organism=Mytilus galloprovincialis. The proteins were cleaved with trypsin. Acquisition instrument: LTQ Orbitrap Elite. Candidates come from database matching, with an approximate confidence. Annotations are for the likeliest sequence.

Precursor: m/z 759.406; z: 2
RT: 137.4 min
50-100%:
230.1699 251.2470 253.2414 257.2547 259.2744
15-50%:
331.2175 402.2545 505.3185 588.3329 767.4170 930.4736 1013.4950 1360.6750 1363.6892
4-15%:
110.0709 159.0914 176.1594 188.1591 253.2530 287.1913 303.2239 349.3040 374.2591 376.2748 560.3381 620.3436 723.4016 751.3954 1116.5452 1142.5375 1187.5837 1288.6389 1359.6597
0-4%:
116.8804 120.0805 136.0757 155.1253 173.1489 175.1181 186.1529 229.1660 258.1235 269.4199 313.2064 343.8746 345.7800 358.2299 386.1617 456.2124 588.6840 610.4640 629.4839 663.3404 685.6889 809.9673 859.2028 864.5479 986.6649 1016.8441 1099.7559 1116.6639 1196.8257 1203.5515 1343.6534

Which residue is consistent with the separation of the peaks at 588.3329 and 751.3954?
For a gap of 163.0625, the match is tyrosine (Y), with residue mass 163.0633.

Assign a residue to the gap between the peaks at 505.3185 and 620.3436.
The residue matching the gap of 115.0251 is aspartate (D), residue mass 115.0269.

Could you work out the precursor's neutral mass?
Neutral mass = 2 × (m/z − 1.00728) = 1516.797 Da.

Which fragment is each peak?
230.17 cleaved tag, 402.25 b2, 588.33 b3, 505.32 y2, 930.47 y5, 331.22 b1, 1013.50 b6, 767.42 y4, 560.34 a3, 751.40 b4, 376.27 y1, 1116.55 y6, 620.34 y3, 303.22 a1, 374.26 a2, 1187.58 y7, 159.09 W immonium, 723.40 a4, 1142.54 b7, 120.08 F immonium, 136.08 Y immonium

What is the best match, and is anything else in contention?
[+229.1629]-TAWYFDEK[+229.1629] - 0.99

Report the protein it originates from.
Eukaryotic translation initiation factor 2 subunit 1 (MGAL_10B055447, A0A8B6DKW8), residues 133 to 140.

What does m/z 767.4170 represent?
m/z 767.4170 is assigned as y4, that is, the last 4 residues (FDEK), charge 1+.